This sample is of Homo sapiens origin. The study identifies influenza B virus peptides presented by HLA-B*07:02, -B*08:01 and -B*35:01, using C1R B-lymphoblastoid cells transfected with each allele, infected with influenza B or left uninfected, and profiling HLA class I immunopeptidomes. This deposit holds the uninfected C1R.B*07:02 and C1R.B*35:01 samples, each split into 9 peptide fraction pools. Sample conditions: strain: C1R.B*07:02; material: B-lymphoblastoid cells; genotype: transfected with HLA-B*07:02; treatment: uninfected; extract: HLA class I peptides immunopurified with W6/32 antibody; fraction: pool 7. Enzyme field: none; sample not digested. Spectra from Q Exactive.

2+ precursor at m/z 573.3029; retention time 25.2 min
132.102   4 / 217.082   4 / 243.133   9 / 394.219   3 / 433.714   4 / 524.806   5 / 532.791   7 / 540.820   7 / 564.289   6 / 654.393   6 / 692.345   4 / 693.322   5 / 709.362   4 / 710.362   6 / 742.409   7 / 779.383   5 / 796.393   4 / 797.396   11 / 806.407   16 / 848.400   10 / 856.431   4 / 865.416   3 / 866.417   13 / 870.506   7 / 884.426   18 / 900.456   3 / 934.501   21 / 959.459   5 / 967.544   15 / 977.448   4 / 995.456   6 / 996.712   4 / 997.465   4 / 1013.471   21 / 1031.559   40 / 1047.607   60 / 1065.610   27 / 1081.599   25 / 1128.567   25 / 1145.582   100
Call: NPKLREM(+15.99)EL
Reliability: confident
Runners-up: -
Modified residues: oxidation on M7 | Molecular formula: C48H84N14O16S | Error: +0.2 ppm | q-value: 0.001 | Organism: Homo sapiens | Residues the ladder does not order: R5-E8
Annotated peaks:
132.102   4 y1 / 217.082   4 unassigned / 243.133   9 y2-H2O / 394.219   3 unassigned / 433.714   4 unassigned / 524.806   5 unassigned / 532.791   7 unassigned / 540.820   7 unassigned / 564.289   6 unassigned / 654.393   6 unassigned / 692.345   4 unassigned / 693.322   5 y5 / 709.362   4 unassigned / 710.362   6 unassigned / 742.409   7 y6-CH4SO / 779.383   5 unassigned / 796.393   4 unassigned / 797.396   11 unassigned / 806.407   16 y6 / 848.400   10 unassigned / 856.431   4 unassigned / 865.416   3 unassigned / 866.417   13 unassigned / 870.506   7 y7-CH4SO / 884.426   18 unassigned / 900.456   3 unassigned / 934.501   21 y7 / 959.459   5 unassigned / 967.544   15 unassigned / 977.448   4 unassigned / 995.456   6 unassigned / 996.712   4 unassigned / 997.465   4 unassigned / 1013.471   21 unassigned / 1031.559   40 y8 / 1047.607   60 unassigned / 1065.610   27 unassigned / 1081.599   25 unassigned / 1128.567   25 unassigned / 1145.582   100 unassigned